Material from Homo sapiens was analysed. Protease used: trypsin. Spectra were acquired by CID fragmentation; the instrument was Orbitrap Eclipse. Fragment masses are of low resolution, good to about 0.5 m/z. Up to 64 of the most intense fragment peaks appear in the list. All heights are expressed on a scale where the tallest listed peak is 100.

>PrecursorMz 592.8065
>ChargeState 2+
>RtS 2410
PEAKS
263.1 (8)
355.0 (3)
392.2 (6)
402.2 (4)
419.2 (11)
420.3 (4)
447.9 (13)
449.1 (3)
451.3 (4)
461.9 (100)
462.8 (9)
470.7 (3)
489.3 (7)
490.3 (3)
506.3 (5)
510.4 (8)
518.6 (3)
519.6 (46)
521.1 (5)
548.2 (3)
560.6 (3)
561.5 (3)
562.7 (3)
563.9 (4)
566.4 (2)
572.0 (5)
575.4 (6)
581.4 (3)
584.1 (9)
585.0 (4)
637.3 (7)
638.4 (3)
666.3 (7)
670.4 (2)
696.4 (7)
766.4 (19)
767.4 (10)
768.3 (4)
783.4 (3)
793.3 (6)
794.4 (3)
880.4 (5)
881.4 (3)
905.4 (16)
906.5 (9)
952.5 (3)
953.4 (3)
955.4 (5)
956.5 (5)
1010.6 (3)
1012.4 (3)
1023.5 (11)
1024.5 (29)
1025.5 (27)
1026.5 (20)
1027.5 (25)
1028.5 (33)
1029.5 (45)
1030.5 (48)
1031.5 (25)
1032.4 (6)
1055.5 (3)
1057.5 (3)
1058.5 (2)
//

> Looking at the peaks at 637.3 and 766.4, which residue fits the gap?
Observed 129.1, residue mass 129.0, matched to glutamate (E).

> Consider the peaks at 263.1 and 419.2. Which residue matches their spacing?
They sit 156.1 apart, and that matches arginine (R) (residue mass 156.1).

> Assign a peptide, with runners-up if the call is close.
  [TMTpro]-SGGMERPF, high, 99%

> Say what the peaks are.
263.1 [y2], 419.2 [y3], 548.2 [y4], 793.3 [y7], 392.2 [b1], 506.3 [b3], 637.3 [b4], 766.4 [b5], 461.9 [b6^2], 510.4 [b7^2], 402.2 [y3-NH3], 905.4 [b6-NH3], 584.1 [prec-H2O^2], 420.3 [y3+i], 638.4 [b4+i], 767.4 [b5+i], 794.4 [y7+i], 906.5 [b6-NH3+i]

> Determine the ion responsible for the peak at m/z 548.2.
m/z 548.2 represents y4, namely the last 4 residues (ERPF), charge 1+.